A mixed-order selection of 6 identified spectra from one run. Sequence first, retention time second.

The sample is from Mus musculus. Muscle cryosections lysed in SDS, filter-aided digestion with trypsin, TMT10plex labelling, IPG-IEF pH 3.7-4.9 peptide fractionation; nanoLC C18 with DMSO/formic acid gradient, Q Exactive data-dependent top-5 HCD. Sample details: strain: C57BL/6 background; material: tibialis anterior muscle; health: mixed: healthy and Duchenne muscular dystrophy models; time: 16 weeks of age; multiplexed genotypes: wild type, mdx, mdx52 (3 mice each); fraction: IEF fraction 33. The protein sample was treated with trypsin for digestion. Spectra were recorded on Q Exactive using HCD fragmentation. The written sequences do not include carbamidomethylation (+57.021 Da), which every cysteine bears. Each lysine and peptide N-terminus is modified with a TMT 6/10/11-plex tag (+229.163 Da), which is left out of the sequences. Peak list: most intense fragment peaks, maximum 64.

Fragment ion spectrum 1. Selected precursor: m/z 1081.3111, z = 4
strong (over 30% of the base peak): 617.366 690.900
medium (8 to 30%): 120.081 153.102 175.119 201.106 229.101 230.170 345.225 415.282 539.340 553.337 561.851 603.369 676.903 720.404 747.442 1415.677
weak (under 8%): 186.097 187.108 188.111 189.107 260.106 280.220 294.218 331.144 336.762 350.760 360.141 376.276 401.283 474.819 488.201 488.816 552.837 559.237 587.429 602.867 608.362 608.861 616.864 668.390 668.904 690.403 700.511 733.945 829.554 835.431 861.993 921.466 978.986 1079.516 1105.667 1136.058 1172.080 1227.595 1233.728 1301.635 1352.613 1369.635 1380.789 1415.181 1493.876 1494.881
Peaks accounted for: y(1) at 175.119, y(3) at 345.225, y(6) at 720.404, y(7) at 835.431, y(12) at 1369.635, y(14)++ at 921.466, y(15)++ at 978.986, y(17)++ at 1079.516, y(18)++ at 1136.058, y(23)++ at 1415.181, b(1) at 587.429, b(1)++ at 294.218, b(2) at 700.511, b(2)++ at 350.760, b(3) at 829.554, b(3)++ at 415.282, b(4)++ at 488.816, b(5) at 1105.667, b(5)++ at 553.337, b(6) at 1233.728, b(6)++ at 617.366, b(7) at 1380.789, b(7)++ at 690.900, b(8) at 1493.876, b(8)++ at 747.442, y(12)-NH3 at 1352.613, b(6)-H2O++ at 608.362, int(PM-CO) at 201.106, int(PM) at 229.101, int(MQ) at 260.106, int(MQA) at 331.144, int(PMM) at 360.141, int(PMMQ) at 488.201, int(PMMQA) at 559.237, immonium F at 120.081, tag ion at 230.170, b(6)-H2O++ M+1 at 608.861, y(23)++ M+1 at 1415.677, b(8) M+1 at 1494.881
Best match: KIEFEQFLPMMQAISNN[+0.9840]KDQGGYEDFVEGLR [0.85]; or KIEFEQFLPMMQAISN[+0.9840]NKDQGGYEDFVEGLR [0.10]
Recorded at 59.2 min

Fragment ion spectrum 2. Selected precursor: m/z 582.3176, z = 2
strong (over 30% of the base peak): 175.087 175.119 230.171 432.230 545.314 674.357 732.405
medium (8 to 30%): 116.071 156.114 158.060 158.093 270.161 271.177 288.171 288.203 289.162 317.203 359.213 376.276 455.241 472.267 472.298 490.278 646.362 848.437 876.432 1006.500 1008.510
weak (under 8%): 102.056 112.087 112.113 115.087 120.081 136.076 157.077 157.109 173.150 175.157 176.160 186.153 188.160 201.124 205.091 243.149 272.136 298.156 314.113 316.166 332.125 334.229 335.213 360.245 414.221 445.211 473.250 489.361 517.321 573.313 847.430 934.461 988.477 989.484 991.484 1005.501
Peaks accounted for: y(1) at 175.119, y(2) at 288.203, y(3) at 490.278, y(5) at 732.405, y(6) at 847.430, b(1) at 317.203, b(2) at 432.230, b(3) at 545.314, b(4) at 674.357, b(5) at 876.432, y(1)-H2O at 157.109, y(1)-NH3 at 158.093, y(2)-NH3 at 271.177, y(3)-H2O at 472.267, y(3)-NH3 at 473.250, b(2)-H2O at 414.221, a(3) at 517.321, a(4) at 646.362, a(5) at 848.437, prec-H2O++ at 573.313, int(W[+15.9949]L-CO) at 288.171, int(EW[+15.9949]-H2O) at 314.113, int(W[+15.9949]L) at 316.166, int(EW[+15.9949]) at 332.125, int(LEW[+15.9949]) at 445.211, immonium E at 102.056, immonium R-NH3 at 112.087, tag ion at 230.171
Best match: SDLEW[+15.9949]LR [0.90]
Recorded at 43.1 min

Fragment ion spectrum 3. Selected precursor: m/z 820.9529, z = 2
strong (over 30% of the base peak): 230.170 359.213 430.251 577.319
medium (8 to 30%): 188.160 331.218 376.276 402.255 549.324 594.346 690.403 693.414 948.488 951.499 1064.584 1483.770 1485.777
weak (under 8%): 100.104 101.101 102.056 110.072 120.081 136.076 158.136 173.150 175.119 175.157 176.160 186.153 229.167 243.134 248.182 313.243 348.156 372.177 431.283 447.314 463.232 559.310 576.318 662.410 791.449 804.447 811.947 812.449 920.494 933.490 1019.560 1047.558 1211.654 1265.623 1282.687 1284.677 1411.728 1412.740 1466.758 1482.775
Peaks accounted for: y(1) at 376.276, y(2) at 594.346, y(3) at 693.414, y(5) at 951.499, y(6) at 1064.584, y(7) at 1211.654, y(8) at 1282.687, b(1) at 359.213, b(2) at 430.251, b(3) at 577.319, b(4) at 690.403, b(6) at 948.488, b(7) at 1047.558, b(8) at 1265.623, y(4)-H2O at 804.447, y(5)-H2O at 933.490, b(3)-H2O at 559.310, a(1) at 331.218, a(2) at 402.255, a(3) at 549.324, a(4) at 662.410, a(6) at 920.494, a(7) at 1019.560, prec-H2O++ at 811.947, int(LE) at 243.134, int(LEE) at 372.177, immonium E at 102.056, immonium F at 120.081, tag ion at 230.170, prec-H2O++ M+1 at 812.449
Best match: EAFLEEVW[+31.9898]K [0.90]
Recorded at 55.7 min

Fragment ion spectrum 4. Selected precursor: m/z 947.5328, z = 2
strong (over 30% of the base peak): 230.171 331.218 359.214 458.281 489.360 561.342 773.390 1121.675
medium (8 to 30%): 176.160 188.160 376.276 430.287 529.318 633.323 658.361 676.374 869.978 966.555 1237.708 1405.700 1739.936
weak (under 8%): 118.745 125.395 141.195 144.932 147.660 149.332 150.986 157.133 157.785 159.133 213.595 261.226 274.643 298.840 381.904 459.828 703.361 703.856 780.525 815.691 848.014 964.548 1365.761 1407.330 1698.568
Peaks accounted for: y(1) at 376.276, y(2) at 489.360, y(5) at 1121.675, y(5)++ at 561.342, b(1) at 359.214, b(2) at 458.281, b(3) at 529.318, b(4) at 658.361, b(5) at 773.390, b(8) at 1405.700, b(8)++ at 703.361, a(1) at 331.218, a(2) at 430.287, int(N[+0.9840]CK) at 633.323, tag ion at 230.171
Best match: EVAEN[+0.9840]CKDIK [0.99]
Recorded at 30.7 min

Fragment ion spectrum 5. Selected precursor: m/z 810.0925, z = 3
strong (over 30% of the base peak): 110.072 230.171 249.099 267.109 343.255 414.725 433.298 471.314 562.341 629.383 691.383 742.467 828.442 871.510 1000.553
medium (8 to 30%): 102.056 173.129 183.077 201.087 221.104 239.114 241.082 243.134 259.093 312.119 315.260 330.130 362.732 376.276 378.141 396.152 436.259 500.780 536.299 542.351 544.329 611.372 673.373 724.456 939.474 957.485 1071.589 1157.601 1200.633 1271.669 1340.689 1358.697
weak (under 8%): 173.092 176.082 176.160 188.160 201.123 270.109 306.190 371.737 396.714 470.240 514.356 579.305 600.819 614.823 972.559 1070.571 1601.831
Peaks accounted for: y(1) at 376.276, y(2) at 433.298, y(3) at 562.341, y(4) at 691.383, y(5) at 828.442, y(5)++ at 414.725, y(6) at 957.485, y(7) at 1070.571, y(8) at 1157.601, y(8)++ at 579.305, y(9)++ at 614.823, b(1) at 343.255, b(2) at 471.314, b(3) at 542.351, b(4) at 629.383, b(5) at 742.467, b(6) at 871.510, b(7) at 1000.553, b(8) at 1071.589, b(9) at 1200.633, b(10) at 1271.669, b(11) at 1358.697, y(3)-H2O at 544.329, y(4)-H2O at 673.373, y(6)-H2O at 939.474, y(6)-H2O++ at 470.240, b(4)-H2O at 611.372, b(5)-H2O at 724.456, b(11)-H2O at 1340.689, a(1) at 315.260, a(3) at 514.356, a(7) at 972.559, int(EA-CO) at 173.092, int(SL-CO) at 173.129, int(EA-H2O) at 183.077, int(EA) at 201.087, int(SL) at 201.123, int(EH-CO) at 239.114, int(EE-H2O) at 241.082, int(LE) at 243.134, int(EH-H2O) at 249.099, int(EE) at 259.093, int(EH) at 267.109, int(EEA-H2O) at 312.119, int(EEA) at 330.130, int(EHE-H2O) at 378.141, int(EHE) at 396.152, immonium E at 102.056, immonium H at 110.072, tag ion at 230.171
Best match: LQASLEEAEASLEHEEGK [0.99]
Recorded at 53.7 min

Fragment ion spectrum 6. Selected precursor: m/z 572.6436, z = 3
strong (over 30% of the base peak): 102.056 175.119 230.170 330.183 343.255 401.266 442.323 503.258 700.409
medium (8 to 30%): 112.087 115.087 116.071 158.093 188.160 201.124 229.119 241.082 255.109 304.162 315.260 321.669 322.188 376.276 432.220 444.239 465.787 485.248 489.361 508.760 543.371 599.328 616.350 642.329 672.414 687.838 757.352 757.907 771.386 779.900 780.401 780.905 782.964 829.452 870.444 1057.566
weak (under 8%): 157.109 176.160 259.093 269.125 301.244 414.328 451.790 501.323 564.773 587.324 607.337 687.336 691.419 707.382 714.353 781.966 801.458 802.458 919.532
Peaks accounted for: y(1) at 175.119, y(2) at 304.162, y(3) at 432.220, y(4) at 503.258, y(5)++ at 330.183, y(7)++ at 444.239, y(8)++ at 508.760, y(11)++ at 687.336, b(1) at 343.255, b(2) at 442.323, b(4) at 700.409, b(5) at 829.452, b(7) at 1057.566, b(8)++ at 607.337, y(1)-H2O at 157.109, y(1)-NH3 at 158.093, y(4)-H2O at 485.248, y(5)-NH3 at 642.329, y(5)-NH3++ at 321.669, y(6)-NH3 at 757.352, y(7)-NH3 at 870.444, y(9)-NH3++ at 564.773, a(1) at 315.260, a(2) at 414.328, a(3) at 543.371, a(4) at 672.414, a(5) at 801.458, int(VE-CO) at 201.124, int(VE) at 229.119, int(EE-H2O) at 241.082, int(EE) at 259.093, immonium E at 102.056, immonium R-NH3 at 112.087, tag ion at 230.170, y(11)++ M+1 at 687.838
Best match: LVEEELDRAQER [0.99]
Recorded at 36.3 min